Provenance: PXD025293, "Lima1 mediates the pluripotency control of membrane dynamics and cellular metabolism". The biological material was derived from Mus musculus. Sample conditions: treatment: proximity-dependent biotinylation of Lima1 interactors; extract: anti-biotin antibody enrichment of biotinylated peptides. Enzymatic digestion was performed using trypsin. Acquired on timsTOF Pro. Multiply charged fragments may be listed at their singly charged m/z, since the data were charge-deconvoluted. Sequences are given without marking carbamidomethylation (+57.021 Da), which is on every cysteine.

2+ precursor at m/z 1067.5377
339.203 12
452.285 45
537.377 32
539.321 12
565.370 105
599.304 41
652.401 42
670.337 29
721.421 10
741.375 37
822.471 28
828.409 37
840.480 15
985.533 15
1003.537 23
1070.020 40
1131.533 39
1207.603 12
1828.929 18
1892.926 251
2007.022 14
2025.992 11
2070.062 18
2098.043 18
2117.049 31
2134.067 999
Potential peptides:
1) AGLPLISSTYGM[Oxidation]VSAAYTSTK, probability 99%
PTMs: oxidation on M12; Elemental formula: C94H152N22O32S; Bond coverage: 12 of 20; Protein match: Perilipin-3 (Plin3, Q9DBG5); Stretches of unproven order: A1-L3, S8-T9, G11-M12, Y17-K21
What each peak is:
2134.067 → precursor
1892.926 → y18
565.370 → b6
452.285 → b5
652.401 → b7
599.304 → y5
1131.533 → y11
828.409 → y8
741.375 → y7
537.377 → a6
670.337 → y6
822.471 → b9-H2O
1003.537 → b10
1828.929 → y18-CH4SO
840.480 → b9
985.533 → b10-H2O
1207.603 → b12
339.203 → b4
721.421 → b8-H2O